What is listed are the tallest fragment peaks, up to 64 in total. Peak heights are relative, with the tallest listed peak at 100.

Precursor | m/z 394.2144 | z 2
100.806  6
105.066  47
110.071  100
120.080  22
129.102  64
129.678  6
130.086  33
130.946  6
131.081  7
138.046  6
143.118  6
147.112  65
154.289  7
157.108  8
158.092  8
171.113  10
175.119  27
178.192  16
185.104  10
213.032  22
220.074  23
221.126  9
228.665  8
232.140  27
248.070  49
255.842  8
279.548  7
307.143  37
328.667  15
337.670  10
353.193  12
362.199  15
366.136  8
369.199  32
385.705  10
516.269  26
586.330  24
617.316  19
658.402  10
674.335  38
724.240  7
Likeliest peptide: LGTFHGR
Confidence: 0.99
Also possible: none
Elemental formula: C35H54N12O9
Calculated monoisotopic mass: 786.4137 Da
Error: +0.7 ppm
Bond coverage: 6 of 6
Order not shown by the fragments: none
Fragment ions:
175.12,y1
232.14,y2
369.20,y3
516.27,y4
617.32,y5
674.34,y6
337.67,y6²⁺
171.11,b2
157.11,y1-H2O
158.09,y1-NH3
328.67,y6-H2O²⁺
143.12,a2
385.71,parent-NH3²⁺
110.07,imm(H)
120.08,imm(F)

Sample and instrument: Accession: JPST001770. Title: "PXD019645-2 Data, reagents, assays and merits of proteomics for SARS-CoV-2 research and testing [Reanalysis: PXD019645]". For digestion, trypsin was used. Instrument for these spectra: Orbitrap Fusion Lumos.